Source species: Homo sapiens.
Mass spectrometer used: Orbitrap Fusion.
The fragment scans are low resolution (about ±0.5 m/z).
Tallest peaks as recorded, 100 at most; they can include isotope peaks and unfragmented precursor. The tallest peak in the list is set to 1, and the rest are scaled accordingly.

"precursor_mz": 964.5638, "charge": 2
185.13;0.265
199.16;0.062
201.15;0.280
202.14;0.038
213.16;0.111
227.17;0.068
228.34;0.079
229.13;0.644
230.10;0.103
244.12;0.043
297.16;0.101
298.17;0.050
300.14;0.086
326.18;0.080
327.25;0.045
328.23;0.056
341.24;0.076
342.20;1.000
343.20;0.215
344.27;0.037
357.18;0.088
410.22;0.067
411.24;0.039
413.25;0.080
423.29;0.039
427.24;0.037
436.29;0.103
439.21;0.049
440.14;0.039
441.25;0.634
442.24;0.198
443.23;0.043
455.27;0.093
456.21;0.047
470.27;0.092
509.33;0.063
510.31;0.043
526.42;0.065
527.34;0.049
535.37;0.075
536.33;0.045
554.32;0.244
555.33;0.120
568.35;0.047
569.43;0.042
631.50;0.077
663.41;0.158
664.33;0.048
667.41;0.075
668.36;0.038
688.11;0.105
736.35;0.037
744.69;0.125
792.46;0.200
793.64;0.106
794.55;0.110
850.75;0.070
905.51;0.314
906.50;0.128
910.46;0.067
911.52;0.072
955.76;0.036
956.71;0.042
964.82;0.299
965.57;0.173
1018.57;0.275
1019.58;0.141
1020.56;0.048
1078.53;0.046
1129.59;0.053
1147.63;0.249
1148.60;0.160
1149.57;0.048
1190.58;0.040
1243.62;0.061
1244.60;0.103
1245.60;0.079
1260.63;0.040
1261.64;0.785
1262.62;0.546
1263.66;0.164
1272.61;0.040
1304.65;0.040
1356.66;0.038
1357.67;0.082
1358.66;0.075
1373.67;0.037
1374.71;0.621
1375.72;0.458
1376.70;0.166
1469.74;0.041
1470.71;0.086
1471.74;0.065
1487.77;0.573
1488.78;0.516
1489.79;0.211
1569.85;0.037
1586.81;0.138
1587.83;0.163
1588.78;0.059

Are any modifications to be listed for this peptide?
Yes, a heavy SILAC label on K14 and a heavy SILAC label on R16.

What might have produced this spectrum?
DLLVLLNEILEQVK(+8)DR(+10), probability 0.99

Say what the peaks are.
342.20: b3
1261.64: y10
229.13: b2
441.25: b4
1374.71: y11
1487.77: y12
1262.62: y10 13C
1488.78: y12 13C
1375.72: y11 13C
905.51: y7
201.15: a2
1018.57: y8
185.13: y1
1147.63: y9
554.32: b5
792.46: y6
442.24: b4 13C
1587.83: y13 13C
1148.60: y9 13C
663.41: y5
1019.58: y8 13C
1586.81: y13
906.50: y7 13C
744.69: y12²⁺
555.33: b5 13C
793.64: y6 13C
688.11: y11²⁺
1244.60: y10-NH3
436.29: y3
300.14: y2
1357.67: y11-NH3
413.25: a4
1245.60: y10-NH3 13C
631.50: y10²⁺
667.41: b6
535.37: y4
1358.66: y11-NH3 13C
910.46: b8
526.42: a5
1243.62: y10-H2O
1129.59: y9-H2O
664.33: y5 13C
1469.74: y12-H2O
423.29: b4-H2O
668.36: b6 13C
1356.66: y11-H2O
1569.85: y13-NH3

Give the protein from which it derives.
Condensin complex subunit 3 (NCAPG, Q9BPX3), residues 866 to 881.

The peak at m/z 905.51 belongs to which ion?
m/z 905.51, ion y7, the last 7 residues (LEQVKDR), charge 1+.

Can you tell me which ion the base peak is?
That's b3 at m/z 342.20, in other words the first 3 residues (DLL), charge 1+.

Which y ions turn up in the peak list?
y1, y2, y3, y4, y5, y6, y7, y8, y9, y10, y11, y12 and y13.